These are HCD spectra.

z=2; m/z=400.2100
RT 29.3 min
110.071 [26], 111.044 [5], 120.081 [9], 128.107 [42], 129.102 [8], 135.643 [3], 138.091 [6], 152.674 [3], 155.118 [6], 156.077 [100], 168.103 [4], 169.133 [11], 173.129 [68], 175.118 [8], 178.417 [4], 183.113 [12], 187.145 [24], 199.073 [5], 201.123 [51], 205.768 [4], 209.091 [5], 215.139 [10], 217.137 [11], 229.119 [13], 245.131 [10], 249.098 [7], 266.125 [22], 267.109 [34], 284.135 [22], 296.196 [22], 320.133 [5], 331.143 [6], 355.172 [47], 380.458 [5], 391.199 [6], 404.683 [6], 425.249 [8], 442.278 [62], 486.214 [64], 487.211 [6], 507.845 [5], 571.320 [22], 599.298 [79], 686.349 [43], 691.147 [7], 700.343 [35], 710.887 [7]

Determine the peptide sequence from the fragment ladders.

Precursor: m/z 400.2100; charge: 2+; neutral mass: 798.405 Da.

y ions in order from the C-terminus, measured from water plus a proton (19.018):
y1 156.077: +137.059 = H
y2 284.135: +128.058 = Q
y3 355.172: +71.037 = A
y4 486.214: +131.042 = M
y5 599.298: +113.084 = L/I
y6 700.343: +101.045 = T
Last y ion to whole peptide (MH+): 99.07 = V

Matched to VTLMAQH, 798.406 Da calc. The masses do not tell L from I, so that choice is not read from the ladders.

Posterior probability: 99%
Peak labels: {"110.071": "imm H", "156.077": "y1", "173.129": "a2", "183.113": "b2-H2O", "187.145": "int. TL-CO", "201.123": "b2", "215.139": "int. TL", "217.137": "int. LM-CO", "245.131": "int. LM", "266.125": "y2-H2O", "267.109": "y2-NH3", "284.135": "y2", "296.196": "b3-H2O", "331.143": "int. MAQ", "355.172": "y3", "486.214": "y4", "599.298": "y5", "700.343": "y6"}